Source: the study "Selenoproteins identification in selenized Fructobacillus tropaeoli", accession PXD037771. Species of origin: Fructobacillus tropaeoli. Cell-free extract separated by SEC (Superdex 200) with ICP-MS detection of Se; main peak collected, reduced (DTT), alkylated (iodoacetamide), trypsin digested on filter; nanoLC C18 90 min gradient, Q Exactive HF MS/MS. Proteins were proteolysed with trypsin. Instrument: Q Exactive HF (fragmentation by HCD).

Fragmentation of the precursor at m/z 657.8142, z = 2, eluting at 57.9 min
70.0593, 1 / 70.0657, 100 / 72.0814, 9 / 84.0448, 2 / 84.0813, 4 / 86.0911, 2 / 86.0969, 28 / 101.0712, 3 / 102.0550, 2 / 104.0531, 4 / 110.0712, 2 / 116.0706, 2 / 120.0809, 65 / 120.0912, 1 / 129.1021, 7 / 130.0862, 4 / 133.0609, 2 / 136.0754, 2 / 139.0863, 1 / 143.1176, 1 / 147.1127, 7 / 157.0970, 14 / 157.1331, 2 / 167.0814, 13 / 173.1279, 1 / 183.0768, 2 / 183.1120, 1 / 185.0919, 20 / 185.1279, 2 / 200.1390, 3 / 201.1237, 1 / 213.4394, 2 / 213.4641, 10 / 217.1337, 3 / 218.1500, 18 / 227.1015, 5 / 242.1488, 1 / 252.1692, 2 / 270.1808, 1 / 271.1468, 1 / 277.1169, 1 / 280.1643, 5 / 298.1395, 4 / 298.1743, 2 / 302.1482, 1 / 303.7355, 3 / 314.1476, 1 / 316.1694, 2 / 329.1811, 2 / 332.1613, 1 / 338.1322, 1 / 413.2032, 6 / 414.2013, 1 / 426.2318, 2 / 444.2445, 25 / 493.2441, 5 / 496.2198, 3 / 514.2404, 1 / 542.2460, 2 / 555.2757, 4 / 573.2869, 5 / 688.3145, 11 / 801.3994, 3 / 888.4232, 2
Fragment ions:
147.1127  y1
218.1500  y2
444.2445  y4
573.2869  y5
688.3145  y6
801.3994  y7
888.4232  y8
493.2441  y9 2+
183.0768  b2
129.1021  y1-H2O
130.0862  y1-NH3
200.1390  y2-H2O
201.1237  y2-NH3
329.1811  y3-H2O
426.2318  y4-H2O
555.2757  y5-H2O
496.2198  b5-H2O
84.0448  a1
302.1482  a3
157.0970  int. PS-CO
167.0814  int. PS-H2O
185.0919  int. PS
227.1015  int. EP
280.1643  int. PSI-H2O
298.1395  int. PEA
298.1743  int. PSI
314.1476  int. FPS-H2O
332.1613  int. FPS
413.2032  int. PSID
542.2460  int. PSIDE
70.0657  P immonium
84.0813  K-NH3 immonium
86.0969  L/I immonium
101.0712  Q immonium
102.0550  E immonium
120.0809  F immonium
Match: [Gln->pyro-Glu]-QAFPSIDEPEAK, 99%
Theoretical neutral mass: 1313.6139 Da
Mass error: -0.1 ppm
Explained intensity: 85%
Cleavages seen: 9 of 11
Observed mass: 1313.614 Da
Residues the ladder does not order: Q1-A2, P9-E10